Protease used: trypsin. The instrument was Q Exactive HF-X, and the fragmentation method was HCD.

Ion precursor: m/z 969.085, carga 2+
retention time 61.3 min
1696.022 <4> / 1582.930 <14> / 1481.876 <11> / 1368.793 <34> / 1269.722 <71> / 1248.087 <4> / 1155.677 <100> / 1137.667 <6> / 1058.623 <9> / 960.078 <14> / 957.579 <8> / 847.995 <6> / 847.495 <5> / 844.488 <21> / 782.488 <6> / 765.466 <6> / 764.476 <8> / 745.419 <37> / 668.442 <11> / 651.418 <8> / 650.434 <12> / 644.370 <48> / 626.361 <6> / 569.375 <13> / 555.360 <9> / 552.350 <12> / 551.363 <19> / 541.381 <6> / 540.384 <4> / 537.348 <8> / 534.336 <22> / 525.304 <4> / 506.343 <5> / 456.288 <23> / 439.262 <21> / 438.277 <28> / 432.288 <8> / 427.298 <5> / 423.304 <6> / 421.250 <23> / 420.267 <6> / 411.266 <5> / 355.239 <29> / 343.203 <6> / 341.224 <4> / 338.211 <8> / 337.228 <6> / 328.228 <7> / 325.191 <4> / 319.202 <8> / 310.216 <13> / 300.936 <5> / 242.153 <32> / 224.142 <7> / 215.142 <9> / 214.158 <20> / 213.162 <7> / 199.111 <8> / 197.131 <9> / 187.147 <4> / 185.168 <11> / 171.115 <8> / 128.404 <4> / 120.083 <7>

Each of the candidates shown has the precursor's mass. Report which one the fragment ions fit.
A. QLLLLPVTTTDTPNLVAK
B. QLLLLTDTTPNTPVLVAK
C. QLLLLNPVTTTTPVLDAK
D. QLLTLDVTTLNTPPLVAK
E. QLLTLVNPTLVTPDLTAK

E, sequence QLLTLVNPTLVTPDLTAK. How many b and y ions match? 4 for A, 4 for B, 5 for C, 8 for D and 19 for E.

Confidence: very high, 99%
Peak assignments:
m/z 1155.677: y11
m/z 1269.722: y12
m/z 644.370: y6
m/z 745.419: y7
m/z 1368.793: y13
m/z 242.153: b2
m/z 355.239: b3
m/z 438.277: b4-H2O
m/z 456.288: b4
m/z 439.262: b4-NH3
m/z 844.488: y8
m/z 214.158: a2
m/z 551.363: b5-H2O
m/z 1582.930: y15
m/z 960.078: precursor-H2O 2+
m/z 310.216: internal-LLT-H2O
m/z 569.375: b5
m/z 650.434: b6-H2O
m/z 552.350: b5-NH3
m/z 1481.876: y14
m/z 668.442: b6
m/z 185.168: internal-LV-CO
m/z 1058.623: y10
m/z 197.131: internal-LT-H2O
m/z 215.142: internal-LT
m/z 651.418: b6-NH3
m/z 764.476: b7-H2O
m/z 199.111: internal-PT
m/z 171.115: internal-PT-CO
m/z 957.579: y9
m/z 338.211: b3-NH3
m/z 319.202: y3
m/z 432.288: y4
m/z 328.228: internal-LLT
m/z 213.162: internal-LV
m/z 224.142: b2-H2O
m/z 541.381: a5
m/z 782.488: b7
m/z 765.466: b7-NH3
m/z 626.361: y6-H2O
m/z 337.228: b3-H2O
m/z 1137.667: y11-H2O
m/z 427.298: internal-LTLV
m/z 411.266: internal-PTLV
m/z 1696.022: y16
m/z 187.147: internal-LT-CO